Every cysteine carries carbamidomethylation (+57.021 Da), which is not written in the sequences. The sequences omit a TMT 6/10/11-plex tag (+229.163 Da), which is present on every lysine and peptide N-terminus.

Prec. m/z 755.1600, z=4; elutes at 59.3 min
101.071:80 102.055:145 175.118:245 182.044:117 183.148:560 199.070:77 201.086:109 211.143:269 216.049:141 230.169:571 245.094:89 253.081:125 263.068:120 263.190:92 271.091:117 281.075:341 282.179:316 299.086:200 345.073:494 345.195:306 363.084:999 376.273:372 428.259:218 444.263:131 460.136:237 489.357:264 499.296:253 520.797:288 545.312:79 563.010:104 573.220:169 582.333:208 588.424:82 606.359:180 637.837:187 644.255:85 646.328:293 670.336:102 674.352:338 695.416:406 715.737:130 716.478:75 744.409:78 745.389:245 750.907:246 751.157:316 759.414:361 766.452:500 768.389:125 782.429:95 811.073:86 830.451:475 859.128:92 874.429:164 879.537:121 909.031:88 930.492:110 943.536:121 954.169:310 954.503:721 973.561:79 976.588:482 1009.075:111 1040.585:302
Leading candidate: DVTEAEQAEEQAKREEQVIK, 0.99
Elemental formula: C120[13C]12H220N31[15N]3O45
Error: -5.8 ppm
Intensity explained: 24%
Backbone bonds with an ion: 11 of 19
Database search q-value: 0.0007
Source protein: Transducin beta-like protein 3 (Tbl3, Q8C4J7)
Residues: 634-653
Protein's organism: Mus musculus
Observed mass: 3016.611 Da
Order not fixed by the main ion series: Q7-E10, Q11-E16
Matched peaks:
230.169  cleaved tag
376.273  y1
674.352  b4
751.157  prec-NH3 4+ isotope
345.195  b1
489.357  y2
750.907  prec-NH3 4+
745.389  b5
874.429  b6
102.055  imm. E
444.263  b2
563.010  y10 3+
588.424  y3
101.071  imm. Q
545.312  b3
716.478  y4

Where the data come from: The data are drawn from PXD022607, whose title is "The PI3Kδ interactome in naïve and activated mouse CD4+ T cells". The specimen is from Mus musculus. Sample details: material: CD4+ T cell blasts; extract: streptavidin affinity purification; mixed: p110δ-AviTag vs control pull-down, unstimulated vs TCR-stimulated. Peptides were generated by digestion with trypsin. Fragmentation by HCD; spectra measured on Q Exactive Plus.